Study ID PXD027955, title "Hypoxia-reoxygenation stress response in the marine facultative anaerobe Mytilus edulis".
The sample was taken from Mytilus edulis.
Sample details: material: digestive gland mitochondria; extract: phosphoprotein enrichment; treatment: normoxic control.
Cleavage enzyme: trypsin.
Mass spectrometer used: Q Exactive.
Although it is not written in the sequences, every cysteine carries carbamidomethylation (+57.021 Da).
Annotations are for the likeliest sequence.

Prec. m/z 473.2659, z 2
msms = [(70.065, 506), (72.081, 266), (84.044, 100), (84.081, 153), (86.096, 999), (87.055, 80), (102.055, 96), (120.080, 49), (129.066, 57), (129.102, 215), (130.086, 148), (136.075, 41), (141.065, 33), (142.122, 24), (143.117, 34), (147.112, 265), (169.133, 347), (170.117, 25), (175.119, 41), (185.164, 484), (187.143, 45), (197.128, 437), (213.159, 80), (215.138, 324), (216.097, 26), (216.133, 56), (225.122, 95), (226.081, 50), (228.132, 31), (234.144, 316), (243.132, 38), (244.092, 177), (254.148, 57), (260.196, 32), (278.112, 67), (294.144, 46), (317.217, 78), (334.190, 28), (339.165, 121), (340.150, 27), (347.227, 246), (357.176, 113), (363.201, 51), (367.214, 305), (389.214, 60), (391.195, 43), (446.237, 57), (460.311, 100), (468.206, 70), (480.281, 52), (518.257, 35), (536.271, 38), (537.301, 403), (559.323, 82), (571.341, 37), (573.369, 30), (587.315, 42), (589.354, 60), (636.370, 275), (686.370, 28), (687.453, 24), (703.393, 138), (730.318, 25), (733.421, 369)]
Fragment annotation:
imm(E-H2O)	84.04
imm(K-NH3)	84.08
imm(L/I)	86.10
imm(N)	87.06
a1	102.06
y1-H2O	129.10
y1-NH3	130.09
y1	147.11
a2	215.14
y2-H2O	216.13
b2-H2O	225.12
y2	234.14
b2	243.13
b3-H2O	339.17
b3-NH3	340.15
y3	347.23
b3	357.18
y4	460.31
b4-H2O	468.21
y5-H2O	571.34
y5	589.35
y6-NH3	686.37
y6	703.39
Possible identities: {"ELNEILSK": "99%"}
Chemical formula: C41H72N10O15; Theoretical neutral mass: 944.5179 Da; Precursor mass error: -0.6 ppm; Share of listed intensity explained: 44%; Cleavages seen: 6 of 7; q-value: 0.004; Order taken from the database: E1-L2